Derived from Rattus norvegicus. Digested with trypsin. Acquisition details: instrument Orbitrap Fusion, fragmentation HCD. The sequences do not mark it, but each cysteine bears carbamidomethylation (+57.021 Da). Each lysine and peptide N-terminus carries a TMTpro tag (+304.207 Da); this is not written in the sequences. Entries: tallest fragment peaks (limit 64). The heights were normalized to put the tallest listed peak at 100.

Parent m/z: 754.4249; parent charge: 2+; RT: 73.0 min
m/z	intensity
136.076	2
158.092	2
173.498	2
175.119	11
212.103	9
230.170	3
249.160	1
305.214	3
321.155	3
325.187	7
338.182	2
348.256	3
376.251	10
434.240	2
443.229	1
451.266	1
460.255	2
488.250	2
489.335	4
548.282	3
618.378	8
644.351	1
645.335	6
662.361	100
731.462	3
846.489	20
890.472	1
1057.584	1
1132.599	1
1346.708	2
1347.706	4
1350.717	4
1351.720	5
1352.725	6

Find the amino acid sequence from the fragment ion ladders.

At charge 2+, a precursor m/z of 754.4249 gives a neutral mass of 1506.835 Da.

y ions read from the C-terminal end; the starting point is water plus a proton (19.018):
y1 175.119: +156.101 = R
y2 338.182: +163.063 = Y
y3 451.266: +113.084 = L/I
y5 662.361: +211.095 = maybe N + P; order not shown
y7 890.472: +228.111 = maybe D + L/I, or E + V, or M + P; order not shown
y9 1132.599: +242.127 = maybe E + L/I; order not shown
Interval from the last y ion to the full peptide (MH+): 375.24 = A with the terminal +304.21

For the b series, read from the N-terminus and start from a proton (1.007):
b1 376.251: +375.244 = A with the terminal +304.21
b2 489.335: +113.084 = L/I
b3 618.378: +129.043 = E
b4 731.462: +113.084 = L/I
b5 846.489: +115.027 = D
b7 1057.584: +211.095 = maybe N + P; order not shown
MH+ minus water minus the last b ion: 432.25 = a gap that this step does not resolve

Sequence with mass gaps: ALELD<gap 211.095>LYR. L stands for leucine or isoleucine, which have the same mass.

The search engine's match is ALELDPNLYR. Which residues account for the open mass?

211.095 Da is PN, whose residues add up to 211.096.
Total: 1506.837 Da calculated, 1506.835 Da from the precursor.

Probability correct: 99%
Fragment matches: 175.119 (y1), 338.182 (y2), 451.266 (y3), 662.361 (y5), 890.472 (y7), 1132.599 (y9), 376.251 (b1), 489.335 (b2), 618.378 (b3), 731.462 (b4), 846.489 (b5), 1057.584 (b7), 158.092 (y1-NH3), 321.155 (y2-NH3), 434.240 (y3-NH3), 548.282 (y4-NH3), 645.335 (y5-NH3), 348.256 (a1), 212.103 (int. PN), 325.187 (int. PNL), 488.250 (int. PNLY), 136.076 (Imm-Y), 305.214 (cleaved tag)